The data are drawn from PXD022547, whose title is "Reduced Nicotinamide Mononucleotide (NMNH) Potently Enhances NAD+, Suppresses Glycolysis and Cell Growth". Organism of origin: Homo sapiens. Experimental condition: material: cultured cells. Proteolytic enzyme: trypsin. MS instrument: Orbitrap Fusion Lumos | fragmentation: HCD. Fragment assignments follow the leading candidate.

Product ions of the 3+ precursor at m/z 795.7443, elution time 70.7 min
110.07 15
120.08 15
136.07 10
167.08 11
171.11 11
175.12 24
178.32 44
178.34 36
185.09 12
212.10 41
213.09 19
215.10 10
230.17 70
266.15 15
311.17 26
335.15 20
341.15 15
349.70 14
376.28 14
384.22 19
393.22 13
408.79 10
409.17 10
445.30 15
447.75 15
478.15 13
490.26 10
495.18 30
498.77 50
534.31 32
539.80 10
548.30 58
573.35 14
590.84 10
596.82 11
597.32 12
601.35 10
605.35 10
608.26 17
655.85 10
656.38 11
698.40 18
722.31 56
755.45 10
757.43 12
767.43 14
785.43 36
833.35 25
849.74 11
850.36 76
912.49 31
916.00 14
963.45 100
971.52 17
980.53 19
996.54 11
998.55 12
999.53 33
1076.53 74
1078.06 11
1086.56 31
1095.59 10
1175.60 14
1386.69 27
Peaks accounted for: 175.12 is y1; 335.15 is y2; 495.18 is y3; 608.26 is y4; 722.31 is y5; 850.36 is y6; 963.45 is y7; 1076.53 is y8; 1175.60 is y9; 1386.69 is y11; 916.00 is y13^2; 215.10 is b2; 912.49 is b6; 999.53 is b7; 478.15 is y3-NH3; 833.35 is y6-NH3; 971.52 is y14-NH3^2; 409.17 is b4-H2O; 447.75 is b6-H2O^2; 539.80 is b8-H2O^2; 596.82 is b9-H2O^2; 167.08 is int(SP-H2O); 185.09 is int(SP); 212.10 is int(PN); 213.09 is int(PD); 311.17 is int(PNV); 341.15 is int(PDQ); 445.30 is int(K(+229.16)S); 573.35 is int(QK(+229.16)S); 601.35 is int(DQK(+229.16)); 698.40 is int(PDQK(+229.16)); 785.43 is int(PDQK(+229.16)S); 230.17 is tag ion; 597.32 is b9-H2O^2 13C
Peptide candidates: {"(+42.01)-ATPDQK(+229.16)SPNVLLQNLC(+57.02)C(+57.02)R": "almost certain"}
Mods: acetylation on the N-terminus, a TMT 6/10/11-plex tag on K6, carbamidomethylation on C16 and carbamidomethylation on C17; Calculated monoisotopic mass: 2384.2143 Da; Error: -1.4 ppm; Cleavages seen: 13 of 17; Protein's organism: Homo sapiens; Order not fixed by the main ion series: A1-T2, P3-Q5, P8-N9